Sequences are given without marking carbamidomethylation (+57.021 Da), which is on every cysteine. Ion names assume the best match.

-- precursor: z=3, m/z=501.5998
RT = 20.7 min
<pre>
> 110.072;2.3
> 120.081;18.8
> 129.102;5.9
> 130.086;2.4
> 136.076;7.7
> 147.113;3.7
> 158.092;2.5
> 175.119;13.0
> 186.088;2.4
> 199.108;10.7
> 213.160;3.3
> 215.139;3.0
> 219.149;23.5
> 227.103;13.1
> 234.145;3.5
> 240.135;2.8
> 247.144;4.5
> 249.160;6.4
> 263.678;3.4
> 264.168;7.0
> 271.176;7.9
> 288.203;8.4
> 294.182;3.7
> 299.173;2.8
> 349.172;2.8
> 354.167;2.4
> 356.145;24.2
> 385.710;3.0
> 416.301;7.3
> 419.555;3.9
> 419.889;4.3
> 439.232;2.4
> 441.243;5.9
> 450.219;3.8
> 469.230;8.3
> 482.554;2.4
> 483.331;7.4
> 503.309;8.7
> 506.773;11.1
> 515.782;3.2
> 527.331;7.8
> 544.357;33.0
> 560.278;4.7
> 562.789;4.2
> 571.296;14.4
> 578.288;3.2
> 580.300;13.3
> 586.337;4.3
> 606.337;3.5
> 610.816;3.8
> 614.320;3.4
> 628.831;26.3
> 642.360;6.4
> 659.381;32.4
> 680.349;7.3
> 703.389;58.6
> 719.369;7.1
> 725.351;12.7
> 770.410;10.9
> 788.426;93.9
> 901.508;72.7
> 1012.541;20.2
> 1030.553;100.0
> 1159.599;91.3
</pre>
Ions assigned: y1 at 175.119; y2 at 288.203; y3 at 416.301; y4 at 544.357; y5 at 659.381; y6 at 788.426; y7 at 901.508; y8 at 1030.553; y8++ at 515.782; y9 at 1159.599; y9++ at 580.300; y10++ at 628.831; y10+++ at 419.555; b2 at 247.144; y1-NH3 at 158.092; y2-NH3 at 271.176; y4-NH3 at 527.331; y4-NH3++ at 264.168; y5-NH3 at 642.360; y6-H2O at 770.410; y6-H2O++ at 385.710; y8-H2O at 1012.541; y8-H2O++ at 506.773; y9-H2O++ at 571.296; a2 at 219.149; internal PE-CO at 199.108; internal PE at 227.103; internal PEE at 356.145; internal PEEI at 469.230; imm F at 120.081; y10+++ 13C at 419.889
ID: FVPEEIEDQKLR [99%]
Modified residues: none | Precursor error: -0.1 ppm | Share of listed intensity explained: 78% | Bond coverage: 10 of 11 | From protein: Mitochondrial-processing peptidase subunit alpha (PPAR00522_LOCUS2556, A0A7S0UQ24) | Position in protein: 175-186 | Observed mass: 1501.778 Da

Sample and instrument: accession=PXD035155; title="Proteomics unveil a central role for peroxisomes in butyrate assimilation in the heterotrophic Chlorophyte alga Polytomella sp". The biological material was derived from Polytomella sp. SAG 198.80. The sample: strain: SAG 198.80; material: cells; medium: HBP medium with butyrate (1 gC/L); time: exponential growth phase. Protein digestion was performed with trypsin. Mass spectrometer used: Q Exactive HF.